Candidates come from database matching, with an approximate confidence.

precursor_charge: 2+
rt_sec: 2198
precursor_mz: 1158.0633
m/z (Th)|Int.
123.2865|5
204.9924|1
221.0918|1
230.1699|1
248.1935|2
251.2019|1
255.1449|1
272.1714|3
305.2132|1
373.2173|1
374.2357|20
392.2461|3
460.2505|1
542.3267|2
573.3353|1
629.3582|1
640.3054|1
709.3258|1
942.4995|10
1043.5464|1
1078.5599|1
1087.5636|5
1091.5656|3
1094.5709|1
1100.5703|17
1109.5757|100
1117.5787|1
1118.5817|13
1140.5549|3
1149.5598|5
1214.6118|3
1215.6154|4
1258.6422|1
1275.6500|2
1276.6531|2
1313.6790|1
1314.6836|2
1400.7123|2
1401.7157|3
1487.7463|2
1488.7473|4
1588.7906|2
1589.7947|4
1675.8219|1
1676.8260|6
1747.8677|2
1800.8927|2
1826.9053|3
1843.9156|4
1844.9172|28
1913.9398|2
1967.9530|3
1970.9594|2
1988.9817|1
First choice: [TMTpro]-S[Phospho]PASTSSVNGTPGSQLSTPR (confidence 99%)
Mods: a TMTpro tag on the N-terminus and phosphorylation on S1 | Monoisotopic mass: 2314.1127 Da | Intensity explained: 35% | Bonds covered: 14 of 19 | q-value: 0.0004 | Protein match: Serine/threonine-protein kinase DCLK1 (DCLK1, O15075) | Position in protein: 307-326 | Organism: Homo sapiens
Ion assignments:
ion	m/z
y2-NH3	255.1449
y2	272.1714
tag ion	305.2132
y3	373.2173
y4	460.2505
b3-H3PO4	542.3267
y5	573.3353
b4-H3PO4	629.3582
b3	640.3054
b4-H2O	709.3258
y9	942.4995
y10	1043.5464
y11	1100.5703
b9-H3PO4	1117.5787
precursor-NH3 2+	1149.5598
y12	1214.6118
y12 13C	1215.6154
b11-H3PO4	1275.6500
b11-H3PO4 13C	1276.6531
y13	1313.6790
y13 13C	1314.6836
y14	1400.7123
y15	1487.7463
y16	1588.7906
y17	1675.8219
y19	1843.9156
b17-H3PO4	1844.9172

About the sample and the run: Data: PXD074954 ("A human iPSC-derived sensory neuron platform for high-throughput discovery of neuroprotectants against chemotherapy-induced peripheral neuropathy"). Species sampled: Homo sapiens. Experimental condition: run type: fraction series; extract: Fe-NTA phosphopeptide enrichment; fraction: 21. Enzyme: trypsin. Instrument: Orbitrap Ascend, HCD.